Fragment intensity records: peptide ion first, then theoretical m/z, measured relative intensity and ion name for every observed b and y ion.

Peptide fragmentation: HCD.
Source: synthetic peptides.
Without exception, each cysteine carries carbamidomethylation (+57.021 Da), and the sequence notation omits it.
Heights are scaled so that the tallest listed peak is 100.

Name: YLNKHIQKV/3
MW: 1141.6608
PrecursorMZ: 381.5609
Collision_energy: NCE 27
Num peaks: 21
118.0863 8 y1
244.1656 2 y4 2+
246.1812 22 y2
277.1547 12 b2
312.6950 6 y5 2+
328.6794 3 b5 2+
374.2398 9 y3
376.7425 10 y6 2+
385.2214 2 b6 2+
391.1976 3 b3
433.7640 83 y7 2+
449.2507 4 b7 2+
487.3239 12 y4
490.3060 100 y8 2+
513.2982 11 b8 2+
624.3828 21 y5
656.3515 4 b5
752.4777 7 y6
769.4355 6 b6
866.5207 5 y7
897.4941 4 b7

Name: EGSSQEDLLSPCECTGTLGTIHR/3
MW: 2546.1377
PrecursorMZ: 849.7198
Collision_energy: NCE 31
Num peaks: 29
175.1190 29 y1
187.0713 10 b2
274.1034 7 b3
312.1779 24 y2
348.7112 3 y6 2+
425.2619 14 y3
489.1940 5 b5
526.3096 9 y4
558.2849 8 y10 2+
583.3311 52 y5
618.2366 4 b6
622.8062 4 y11 2+
696.4152 23 y6
702.8215 8 y12 2+
751.3480 100 y13 2+
794.8640 42 y14 2+
797.4628 15 y7
846.3476 10 b8
851.4060 13 y15 2+
854.4843 42 y8
907.9480 4 y16 2+
955.5320 34 y9
965.4615 7 y17 2+
1046.4636 8 b10
1115.5626 21 y10
1244.6052 13 y11
1404.6359 6 y12
1501.6886 17 y13
1588.7206 5 y14

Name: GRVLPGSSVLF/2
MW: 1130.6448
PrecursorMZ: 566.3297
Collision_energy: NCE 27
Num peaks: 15
166.0863 16 y1
279.1703 29 y2
290.6819 1 b6 2+
313.1983 1 b3
334.1979 2 b7 2+
377.7140 7 b8 2+
426.2823 14 b4
427.2481 10 b9 2+
483.7902 8 b10 2+
580.3566 1 b6
667.3886 4 b7
706.3770 7 y7
754.4206 33 b8
853.4890 100 b9
966.5731 23 b10

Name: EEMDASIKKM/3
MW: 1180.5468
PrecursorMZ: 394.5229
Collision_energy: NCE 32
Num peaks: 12
150.0583 66 y1
259.0925 8 b2
278.1533 96 y2
303.6858 36 y5 2+
339.2044 51 y6 2+
396.7178 71 y7 2+
406.2483 100 y3
462.2381 26 y8 2+
519.3323 37 y4
606.3643 74 y5
677.4014 39 y6
792.4284 69 y7

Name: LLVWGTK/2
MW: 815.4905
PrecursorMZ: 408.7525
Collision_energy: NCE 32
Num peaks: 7
147.1128 36 y1
227.1754 42 b2
248.1605 20 y2
305.1819 69 y3
491.2613 82 y4
590.3297 100 y5
703.4138 42 y6

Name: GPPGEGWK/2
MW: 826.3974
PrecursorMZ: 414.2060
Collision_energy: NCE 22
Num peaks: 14
147.1128 1 y1
155.0815 33 b2
252.1343 2 b3
309.1557 1 b4
333.1921 1 y2
337.1689 5 y6 2+
385.6952 6 y7 2+
390.2136 2 y3
438.1983 1 b5
495.2198 1 b6
519.2562 1 y4
576.2776 7 y5
673.3304 100 y6
681.2991 1 b7

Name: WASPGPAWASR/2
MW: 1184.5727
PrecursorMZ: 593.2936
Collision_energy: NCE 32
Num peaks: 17
175.1190 3 y1
258.1237 33 b2
262.1510 3 y2
333.1881 10 y3
344.1823 28 y6 2+
345.1557 23 b3
372.6930 8 y7 2+
421.2194 45 y8 2+
464.7354 24 y9 2+
519.2674 14 y4
590.3045 7 y5
667.3198 1 b7
687.3573 32 y6
744.3787 35 y7
841.4315 100 y8
928.4636 58 y9
999.5007 23 y10

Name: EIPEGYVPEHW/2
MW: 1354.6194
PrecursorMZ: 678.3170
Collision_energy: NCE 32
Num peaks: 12
205.0972 8 y1
243.1339 8 b2
342.1561 38 y2
444.2060 1 y7 2+
471.1987 4 y3
557.2536 65 y9 2+
568.2514 100 y4
667.3198 19 y5
830.3832 4 y6
887.4046 46 y7
1016.4472 27 y8
1113.5000 24 y9

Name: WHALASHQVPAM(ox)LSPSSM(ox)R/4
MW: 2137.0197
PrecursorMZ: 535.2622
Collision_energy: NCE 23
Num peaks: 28
175.1190 1 y1
297.1392 20 y5 2+
324.1455 4 b2
340.6552 4 y6 2+
376.5297 1 b10 3+
395.1826 1 b3
397.1973 1 y7 2+
400.2087 1 b11 3+
402.2010 1 b7 2+
409.1864 1 y3
449.2205 30 b12 3+
466.2303 2 b8 2+
486.9152 4 b13 3+
496.2184 3 y4
508.2667 1 b4
515.7645 10 b9 2+
515.9259 36 b14 3+
564.2909 1 b10 2+
593.2712 100 y5
599.8094 31 b11 2+
651.3207 1 y18 3+
673.3271 54 b12 2+
680.3032 8 y6
729.8692 14 b13 2+
773.3852 4 b14 2+
793.3873 4 y7
803.3947 1 b7
1030.5217 7 b9

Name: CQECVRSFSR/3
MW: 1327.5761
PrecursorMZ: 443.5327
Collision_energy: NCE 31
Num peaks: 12
175.1190 6 y1
262.1510 2 y2
289.0965 6 b2
326.6799 13 y5 2+
376.2141 12 y6 2+
409.2194 2 y3
418.1391 1 b3
456.2294 39 y7 2+
496.2514 10 y4
520.7507 100 y8 2+
577.7395 1 b9 2+
584.7800 44 y9 2+

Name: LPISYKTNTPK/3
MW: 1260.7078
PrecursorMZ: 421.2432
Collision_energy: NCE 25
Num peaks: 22
147.1128 2 y1
211.1441 13 b2
244.1656 6 y2
280.6556 1 y5 2+
324.2282 1 b3
344.7030 1 y6 2+
345.2133 1 y3
351.7129 1 b6 2+
411.2602 1 b4
426.2347 3 y7 2+
459.2562 2 y4
459.2582 2 b8 2+
469.7507 30 y8 2+
526.2928 33 y9 2+
558.3084 1 b10 2+
560.3038 7 y5
574.8192 100 y10 2+
688.3988 3 y6
702.4185 1 b6
851.4622 2 y7
938.4942 10 y8
1051.5782 1 y9